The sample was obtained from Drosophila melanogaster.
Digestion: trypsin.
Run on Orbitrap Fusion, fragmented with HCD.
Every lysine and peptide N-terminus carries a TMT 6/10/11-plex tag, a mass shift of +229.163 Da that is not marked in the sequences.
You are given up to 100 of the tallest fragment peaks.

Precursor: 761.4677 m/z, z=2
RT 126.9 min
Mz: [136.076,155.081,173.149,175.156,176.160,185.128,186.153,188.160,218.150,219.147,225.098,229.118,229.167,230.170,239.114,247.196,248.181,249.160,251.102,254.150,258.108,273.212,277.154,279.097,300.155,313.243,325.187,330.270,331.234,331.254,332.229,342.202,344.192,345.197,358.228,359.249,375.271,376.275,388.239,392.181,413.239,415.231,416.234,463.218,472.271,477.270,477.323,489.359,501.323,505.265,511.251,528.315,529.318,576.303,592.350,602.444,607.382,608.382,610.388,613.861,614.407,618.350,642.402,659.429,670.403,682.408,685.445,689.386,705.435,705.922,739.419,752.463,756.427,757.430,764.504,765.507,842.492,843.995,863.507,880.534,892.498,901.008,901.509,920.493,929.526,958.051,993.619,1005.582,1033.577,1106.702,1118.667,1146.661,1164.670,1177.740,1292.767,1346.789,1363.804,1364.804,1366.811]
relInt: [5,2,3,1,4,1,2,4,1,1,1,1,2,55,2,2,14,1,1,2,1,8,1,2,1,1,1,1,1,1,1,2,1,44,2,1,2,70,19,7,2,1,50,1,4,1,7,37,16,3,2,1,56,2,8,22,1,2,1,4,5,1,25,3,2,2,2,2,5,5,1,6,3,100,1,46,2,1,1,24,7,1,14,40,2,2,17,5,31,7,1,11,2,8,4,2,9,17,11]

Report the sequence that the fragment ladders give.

Since the precursor at m/z 761.4677 has charge 2+, its neutral mass is 1520.921 Da.

Take water plus a proton (19.018) as the start and read the y series from the C-terminus:
y1 376.275: +357.257 = K(+229.16)
y2 489.359: +113.084 = L/I
y3 602.444: +113.085 = L/I
y4 765.507: +163.063 = Y
y5 880.534: +115.027 = D
y6 993.619: +113.085 = L/I
y7 1106.702: +113.083 = L/I
y8 1177.740: +71.038 = A
From the end of the y ladder to the whole peptide (MH+): 344.19 = D with the terminal +229.16

For the b series, read from the N-terminus and start from a proton (1.007):
b1 345.197: +344.190 = D with the terminal +229.16
b2 416.234: +71.037 = A
b3 529.318: +113.084 = L/I
b4 642.402: +113.084 = L/I
b5 757.430: +115.028 = D
b6 920.493: +163.063 = Y
b7 1033.577: +113.084 = L/I
b8 1146.661: +113.084 = L/I
Gap between the last b ion and the whole peptide (MH+, less water): 357.26 = K(+229.16)

Answer: the peptide is DALLDYLIK, with calculated mass 1520.922 Da. The masses do not tell L from I, so that choice is not read from the ladders.

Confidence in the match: 0.99
Peak labels: 376.275 [y1 +K]; 489.359 [y2 +I]; 602.444 [y3 +L]; 765.507 [y4 +Y]; 880.534 [y5 +D]; 993.619 [y6 +L]; 1106.702 [y7 +L]; 1177.740 [y8 +A]; 345.197 [b1 +D]; 416.234 [b2 +A]; 529.318 [b3 +L]; 642.402 [b4 +L]; 757.430 [b5 +D]; 920.493 [b6 +Y]; 1033.577 [b7 +L]; 1146.661 [b8 +I]; 359.249 [y1-17]; 863.507 [y5-17]; 739.419 [b5-18]; 388.239 [a2]; 501.323 [a3]; 614.407 [a4]; 892.498 [a6]; 1005.582 [a7]; 1118.667 [a8]; 752.463 [p-18^2]; 185.128 [AL internal]; 229.118 [LD internal]; 249.160 [YL-28 internal]; 251.102 [DY-28 internal]; 277.154 [YL internal]; 279.097 [DY internal]; 342.202 [LLD internal]; 392.181 [LDY internal]; 413.239 [ALLD internal]; 505.265 [LLDY internal]; 136.076 [imm. Y]; 230.170 [intact tag]